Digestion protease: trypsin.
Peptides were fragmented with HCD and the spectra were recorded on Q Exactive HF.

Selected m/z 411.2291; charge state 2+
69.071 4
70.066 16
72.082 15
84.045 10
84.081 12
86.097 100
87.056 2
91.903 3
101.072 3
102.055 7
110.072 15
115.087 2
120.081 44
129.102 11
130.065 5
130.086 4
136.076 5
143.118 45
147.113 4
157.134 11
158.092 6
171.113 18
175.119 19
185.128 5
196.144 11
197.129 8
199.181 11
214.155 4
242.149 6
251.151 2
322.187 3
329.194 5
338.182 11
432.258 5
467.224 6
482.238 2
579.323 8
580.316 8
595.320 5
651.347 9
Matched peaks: 175.119 is y1, 338.182 is y2, 467.224 is y3, 651.347 is y5, 171.113 is b2, 242.149 is b3, 158.092 is y1-17, 143.118 is a2, 214.155 is a3, 157.134 is internal LA-28, 185.128 is internal LA, 84.045 is imm E-18, 86.097 is imm L/I, 102.055 is imm E, 136.076 is imm Y
Sequence: GLALEYR
P(correct): 98%
Alternative assignments: n/a
Elemental formula: C37H60N10O11
Calculated mass: 820.4443 Da
Observed mass: 820.444 Da
Residues whose order the peaks leave open: G1-L2